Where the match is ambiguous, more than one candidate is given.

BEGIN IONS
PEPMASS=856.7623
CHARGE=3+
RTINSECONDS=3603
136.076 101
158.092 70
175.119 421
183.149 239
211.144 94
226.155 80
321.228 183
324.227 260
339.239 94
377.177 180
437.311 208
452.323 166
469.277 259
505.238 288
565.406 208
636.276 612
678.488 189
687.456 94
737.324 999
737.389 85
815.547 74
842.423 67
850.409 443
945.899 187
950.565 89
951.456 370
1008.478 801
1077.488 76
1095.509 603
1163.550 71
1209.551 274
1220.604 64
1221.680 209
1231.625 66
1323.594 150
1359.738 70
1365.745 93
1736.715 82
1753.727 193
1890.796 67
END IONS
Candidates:
1. KPILLIHGEEDNNSGTLTMQSDR	0.99
Modifications: none
Theoretical neutral mass: 2567.2650 Da
Precursor error: +0.0 ppm
Matched intensity: 88%
Cleavages seen: 17 of 22
Organism: Cajanus cajan
Neutral mass: 2567.265 Da
Stretches of unproven order: K1-P2, G8-D11, S21-D22
Identified fragments:
y1: 175.119
y3: 377.177
y4: 505.238
y5: 636.276
y6: 737.324
y7: 850.409
y8: 951.456
y9: 1008.478
y10: 1095.509
y11: 1209.551
y12: 1323.594
y16: 1753.727
y17: 1890.796
y17++: 945.899
b2: 226.155
b3: 339.239
b4: 452.323
b5: 565.406
b6: 678.488
b7: 815.547
b12: 1359.738
b13++: 737.389
y1-NH3: 158.092
y16-NH3: 1736.715
y21-NH3++: 1163.550
b3-H2O: 321.228
int(PI-CO): 183.149
int(PI): 211.144
int(PIL): 324.227
int(PILL): 437.311
int(PILLIH): 687.456
Probable second peptide in the scan: NAYGSPSSPLLSAPPQK, 2+, precursor 857.44. Ions: y4 469.277, y9 950.565, y12 1221.680, y14 1365.745

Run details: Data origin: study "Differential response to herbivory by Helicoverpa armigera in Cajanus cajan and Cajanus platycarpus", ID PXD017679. Species: Cajanus cajan. Recorded for this sample: material: leaf. Protease used: trypsin. Instrument of acquisition: Q Exactive HF.